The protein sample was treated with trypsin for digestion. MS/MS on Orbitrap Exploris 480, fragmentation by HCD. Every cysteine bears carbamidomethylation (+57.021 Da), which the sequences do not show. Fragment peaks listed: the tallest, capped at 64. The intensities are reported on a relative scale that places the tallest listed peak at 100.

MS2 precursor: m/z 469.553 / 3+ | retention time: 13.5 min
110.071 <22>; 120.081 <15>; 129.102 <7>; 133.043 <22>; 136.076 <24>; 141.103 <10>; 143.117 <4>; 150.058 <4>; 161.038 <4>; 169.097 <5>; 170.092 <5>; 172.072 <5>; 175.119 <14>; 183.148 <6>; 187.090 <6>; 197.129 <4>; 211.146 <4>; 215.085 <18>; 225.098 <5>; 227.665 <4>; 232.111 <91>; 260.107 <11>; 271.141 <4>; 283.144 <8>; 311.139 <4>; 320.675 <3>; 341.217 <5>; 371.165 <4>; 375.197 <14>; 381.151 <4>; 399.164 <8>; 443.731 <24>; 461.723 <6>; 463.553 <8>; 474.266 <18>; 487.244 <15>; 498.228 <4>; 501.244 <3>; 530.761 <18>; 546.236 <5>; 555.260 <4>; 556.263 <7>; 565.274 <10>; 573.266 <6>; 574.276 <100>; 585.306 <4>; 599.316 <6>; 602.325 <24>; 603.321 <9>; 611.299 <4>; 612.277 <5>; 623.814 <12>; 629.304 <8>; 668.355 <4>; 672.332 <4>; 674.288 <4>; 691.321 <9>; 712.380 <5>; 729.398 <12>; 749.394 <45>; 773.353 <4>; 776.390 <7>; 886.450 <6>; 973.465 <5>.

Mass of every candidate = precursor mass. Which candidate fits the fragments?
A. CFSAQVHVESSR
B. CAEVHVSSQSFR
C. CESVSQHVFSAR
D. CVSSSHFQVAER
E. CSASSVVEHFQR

D, CVSSSHFQVAER.

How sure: confident, 99%
Fragment assignments: 175.119 (y1+) | 375.197 (y3+) | 474.266 (y4+) | 602.325 (y5+) | 749.394 (y6+) | 886.450 (y7+) | 443.731 (y7++) | 487.244 (y8++) | 530.761 (y9++) | 574.276 (y10++) | 623.814 (y11++) | 260.107 (b2+) | 585.306 (y5-NH3+) | 565.274 (y10-H2O++) | 133.043 (a1+) | 232.111 (a2+) | 463.553 (p-H2O+++) | 225.098 (int. SH) | 399.164 (int. SSSH) | 110.071 (immonium H) | 120.081 (immonium F)